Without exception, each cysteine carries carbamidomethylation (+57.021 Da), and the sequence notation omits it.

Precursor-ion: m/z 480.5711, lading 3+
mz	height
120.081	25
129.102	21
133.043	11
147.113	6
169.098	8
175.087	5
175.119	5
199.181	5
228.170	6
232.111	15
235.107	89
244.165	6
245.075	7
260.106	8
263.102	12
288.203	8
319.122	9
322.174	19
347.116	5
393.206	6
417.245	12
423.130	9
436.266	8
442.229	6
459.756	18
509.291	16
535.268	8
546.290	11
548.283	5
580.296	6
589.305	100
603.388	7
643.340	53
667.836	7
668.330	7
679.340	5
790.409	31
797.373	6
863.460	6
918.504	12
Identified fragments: 120.081 imm(F), 133.043 imm(C(cam)), 175.119 y1, 228.170 int VK, 232.111 int CV-CO, 235.107 a2, 260.106 int CV, 263.102 b2, 288.203 y2, 322.174 y5++, 393.206 y9+++, 417.245 y3, 423.130 b3, 442.229 y10+++, 459.756 y7++, 509.291 y8++, 535.268 int FCVK, 546.290 y4, 580.296 y9-H2O++, 589.305 y9++, 643.340 y5, 790.409 y6, 918.504 y7
Rank 1: DFCVKFPEEIR
How sure: high, 99%
Molecular formula: C65H98N16O19S | Theoretical neutral mass: 1438.6915 Da | Mass error: -0.0 ppm | Bond coverage: 10 of 10 | Neutral mass: 1438.691 Da | Stretches of unproven order: none

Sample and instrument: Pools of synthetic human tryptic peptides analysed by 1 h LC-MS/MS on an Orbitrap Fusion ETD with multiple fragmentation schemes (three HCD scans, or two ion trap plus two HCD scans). Sample conditions: run type: standard. The experiment used HCD for fragmentation. No biological sample was used; the peptides were synthesised.